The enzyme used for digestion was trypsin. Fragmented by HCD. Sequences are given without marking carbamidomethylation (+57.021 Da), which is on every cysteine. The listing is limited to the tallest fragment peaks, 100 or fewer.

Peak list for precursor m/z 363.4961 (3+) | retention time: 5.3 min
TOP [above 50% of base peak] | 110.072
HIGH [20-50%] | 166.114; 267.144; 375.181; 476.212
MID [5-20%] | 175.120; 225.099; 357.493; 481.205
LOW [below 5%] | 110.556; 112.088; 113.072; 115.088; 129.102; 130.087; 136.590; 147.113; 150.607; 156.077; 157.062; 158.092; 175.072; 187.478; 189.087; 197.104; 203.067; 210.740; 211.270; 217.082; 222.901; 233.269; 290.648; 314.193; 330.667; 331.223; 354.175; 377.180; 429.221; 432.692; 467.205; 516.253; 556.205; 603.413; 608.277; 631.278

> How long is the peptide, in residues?
The peptide is 9 residues long.

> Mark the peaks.
imm. H at 110.07 | imm. R-NH3 at 112.09 | y1-NH3 at 158.09 | y2++ at 166.11 | internal SD-CO at 175.07 | y1 at 175.12 | internal DT-CO at 189.09 | a2 at 197.10 | internal SD at 203.07 | internal DT at 217.08 | b2 at 225.10 | y4++ at 267.14 | y2-NH3 at 314.19 | y2 at 331.22 | p-H2O+++ at 357.49 | y6++ at 375.18 | y3-NH3 at 429.22 | y7++ at 432.69 | y8-H2O++ at 467.21 | y8++ at 476.21 | y4-NH3 at 516.25 | b5 at 556.21 | y5-NH3 at 631.28

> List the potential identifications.
HSDTDSDRR (very strong)

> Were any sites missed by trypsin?
1 skipped, after R8.